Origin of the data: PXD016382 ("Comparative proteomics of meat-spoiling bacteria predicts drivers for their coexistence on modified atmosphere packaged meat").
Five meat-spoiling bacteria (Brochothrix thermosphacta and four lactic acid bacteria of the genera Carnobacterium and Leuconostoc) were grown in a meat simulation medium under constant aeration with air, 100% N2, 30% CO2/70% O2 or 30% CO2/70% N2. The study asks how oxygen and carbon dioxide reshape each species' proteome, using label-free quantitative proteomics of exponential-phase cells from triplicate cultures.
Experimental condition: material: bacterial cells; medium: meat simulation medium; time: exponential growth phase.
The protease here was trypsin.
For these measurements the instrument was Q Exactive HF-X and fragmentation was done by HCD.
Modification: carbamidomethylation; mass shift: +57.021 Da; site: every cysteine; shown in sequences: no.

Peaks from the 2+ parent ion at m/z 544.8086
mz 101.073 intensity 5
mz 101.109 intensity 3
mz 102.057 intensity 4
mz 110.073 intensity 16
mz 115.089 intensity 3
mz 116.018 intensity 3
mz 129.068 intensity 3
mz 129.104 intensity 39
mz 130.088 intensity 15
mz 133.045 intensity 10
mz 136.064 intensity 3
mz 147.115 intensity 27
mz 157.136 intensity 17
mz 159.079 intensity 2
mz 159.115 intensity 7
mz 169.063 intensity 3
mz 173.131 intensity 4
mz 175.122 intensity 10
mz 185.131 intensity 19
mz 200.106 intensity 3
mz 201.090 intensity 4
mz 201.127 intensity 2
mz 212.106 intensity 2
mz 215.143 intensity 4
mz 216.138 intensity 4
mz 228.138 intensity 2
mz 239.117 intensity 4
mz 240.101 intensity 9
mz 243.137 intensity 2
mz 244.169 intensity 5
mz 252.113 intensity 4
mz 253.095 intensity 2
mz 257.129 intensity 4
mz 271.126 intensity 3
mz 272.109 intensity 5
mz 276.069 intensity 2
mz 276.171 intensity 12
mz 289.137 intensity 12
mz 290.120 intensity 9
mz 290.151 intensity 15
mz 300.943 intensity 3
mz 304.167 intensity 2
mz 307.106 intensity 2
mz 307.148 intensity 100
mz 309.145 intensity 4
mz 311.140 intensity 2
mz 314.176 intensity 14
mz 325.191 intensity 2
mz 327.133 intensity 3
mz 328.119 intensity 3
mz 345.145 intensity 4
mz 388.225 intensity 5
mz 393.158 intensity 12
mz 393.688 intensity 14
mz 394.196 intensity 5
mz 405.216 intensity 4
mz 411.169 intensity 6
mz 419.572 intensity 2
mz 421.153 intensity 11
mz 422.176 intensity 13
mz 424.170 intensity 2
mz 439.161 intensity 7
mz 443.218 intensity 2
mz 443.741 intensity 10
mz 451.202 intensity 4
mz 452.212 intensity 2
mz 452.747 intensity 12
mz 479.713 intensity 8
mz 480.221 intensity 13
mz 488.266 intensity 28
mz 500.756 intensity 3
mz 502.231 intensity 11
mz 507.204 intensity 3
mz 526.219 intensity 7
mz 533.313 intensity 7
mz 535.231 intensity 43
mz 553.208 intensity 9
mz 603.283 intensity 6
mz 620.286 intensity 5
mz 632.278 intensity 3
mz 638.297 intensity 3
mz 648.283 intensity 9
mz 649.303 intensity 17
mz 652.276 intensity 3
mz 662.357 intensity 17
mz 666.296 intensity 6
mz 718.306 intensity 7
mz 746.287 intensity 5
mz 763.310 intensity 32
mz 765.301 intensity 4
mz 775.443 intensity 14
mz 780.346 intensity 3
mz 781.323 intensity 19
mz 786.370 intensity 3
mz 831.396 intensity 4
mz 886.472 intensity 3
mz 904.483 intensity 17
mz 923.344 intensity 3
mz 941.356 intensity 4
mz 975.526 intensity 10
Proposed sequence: IAEIEKETR 99%
Elemental formula: C46H81N13O17
Theoretical neutral mass: 1087.5873 Da
Intensity explained: 23%
Cleavages seen: 8 of 8
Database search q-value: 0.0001
Peak annotations:
y8++ 488.266
b2 185.131
y7 904.483
y5 662.357
a2 157.136
b3 314.176
y6 775.443
y2 276.171
y7++ 452.747
y8 975.526
y7-H2O++ 443.741
y1 175.122
y4 533.313
y6++ 388.225
y3 405.216
Imm-E 102.057
y7-H2O 886.472
Imm-K 101.109
AEIE internal 443.218